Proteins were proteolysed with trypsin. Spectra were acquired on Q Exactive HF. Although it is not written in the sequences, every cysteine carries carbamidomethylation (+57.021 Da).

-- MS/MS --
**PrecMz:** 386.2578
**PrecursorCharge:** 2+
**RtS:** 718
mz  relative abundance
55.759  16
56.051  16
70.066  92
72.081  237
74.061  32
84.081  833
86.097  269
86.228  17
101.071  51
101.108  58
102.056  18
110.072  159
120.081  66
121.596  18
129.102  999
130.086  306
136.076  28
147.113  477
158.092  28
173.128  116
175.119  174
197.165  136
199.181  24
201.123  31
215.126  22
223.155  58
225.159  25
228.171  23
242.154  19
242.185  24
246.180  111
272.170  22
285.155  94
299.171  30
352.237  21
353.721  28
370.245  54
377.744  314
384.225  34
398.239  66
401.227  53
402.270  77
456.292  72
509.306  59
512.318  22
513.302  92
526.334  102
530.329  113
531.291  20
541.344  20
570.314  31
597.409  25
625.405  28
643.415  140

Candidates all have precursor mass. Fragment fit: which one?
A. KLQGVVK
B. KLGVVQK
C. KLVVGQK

Best fit: A
Ion types: b and y; matched: 9 for A, 5 for B and 5 for C.

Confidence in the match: 99%
Explained peaks: y1-H2O = 129.102, Imm-K-NH3 = 84.081, y1 = 147.113, p-NH3++ = 377.744, y1-NH3 = 130.086, Imm-L/I = 86.097, Imm-V = 72.081, y6 = 643.415, y5 = 530.329, y2 = 246.180, b5 = 526.334, int(QGV) = 285.155, y5-NH3 = 513.302, y4 = 402.270, int(LQGV) = 398.239, b5-NH3 = 509.306, a1 = 101.108, b3 = 370.245, Imm-Q = 101.071, int(QGVV) = 384.225, int(LQG) = 299.171, b6 = 625.405, b2-NH3 = 225.159, a6 = 597.409, b2 = 242.185, y2-H2O = 228.171, b3-H2O = 352.237